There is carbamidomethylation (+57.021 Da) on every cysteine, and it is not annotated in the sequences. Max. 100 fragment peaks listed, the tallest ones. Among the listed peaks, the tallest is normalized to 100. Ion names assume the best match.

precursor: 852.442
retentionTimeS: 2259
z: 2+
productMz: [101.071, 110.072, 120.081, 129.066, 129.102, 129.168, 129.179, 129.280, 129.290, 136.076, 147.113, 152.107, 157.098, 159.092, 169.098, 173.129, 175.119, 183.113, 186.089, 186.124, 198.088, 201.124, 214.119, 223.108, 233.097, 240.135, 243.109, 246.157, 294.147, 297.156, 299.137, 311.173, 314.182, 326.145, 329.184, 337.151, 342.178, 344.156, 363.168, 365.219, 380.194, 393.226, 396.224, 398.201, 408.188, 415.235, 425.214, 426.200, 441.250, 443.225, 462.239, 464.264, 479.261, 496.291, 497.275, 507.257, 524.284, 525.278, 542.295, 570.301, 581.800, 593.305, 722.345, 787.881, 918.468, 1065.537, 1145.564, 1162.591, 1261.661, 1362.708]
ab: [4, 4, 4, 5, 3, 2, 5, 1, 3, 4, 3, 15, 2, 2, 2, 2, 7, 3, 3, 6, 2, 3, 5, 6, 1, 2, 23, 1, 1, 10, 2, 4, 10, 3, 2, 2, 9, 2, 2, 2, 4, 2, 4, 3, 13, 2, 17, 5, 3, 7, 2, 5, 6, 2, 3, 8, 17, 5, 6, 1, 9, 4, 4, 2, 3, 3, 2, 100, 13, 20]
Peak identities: y1 +R (175.119); y2 +A (246.157); y3 +F (393.226); y4 +A (464.264); y5 +E (593.305); y6 +E (722.345); y7 +K[Crotonyl] (918.468); y8 +F (1065.537); y9 +P (1162.591); y9^2+ (581.800); y10 +V (1261.661); y11 +T (1362.708); b2 +GA (129.066); b3 +N (243.109); b4 +V (342.178); b5 +T (443.225); b6 +V (542.295); y9-17 (1145.564); b5-18 (425.214); b5-17 (426.200); b6-18 (524.284); a2 (101.071); a4 (314.182); int. VT-28 (173.129); int. VT-18 (183.113); int. AN (186.089); int. NV-28 (186.124); int. VT (201.124); int. NV (214.119); int. PFK[Crotonyl] (441.250); immonium F (120.081)
Candidate sequences:
1. GANVTVPFK[Crotonyl]EEAFAR - 99%
Elemental formula: C78H118N20O23
Theoretical neutral mass: 1702.8679 Da
Explained intensity: 69%
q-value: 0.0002
Source protein: Shikimate dehydrogenase (NADP(+)) (aroE, Q8X8F9)
Protein's organism: Escherichia coli
Residues the ladder does not order: G1-A2

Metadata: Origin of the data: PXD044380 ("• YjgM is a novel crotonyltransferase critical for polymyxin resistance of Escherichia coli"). The sample comes from Escherichia coli. Recorded for this sample: material: whole-cell protein; genotype: wild type; extract: crotonyl-lysine peptide enrichment. enzyme=trypsin. MS2 spectra: HCD, acquired on Q Exactive.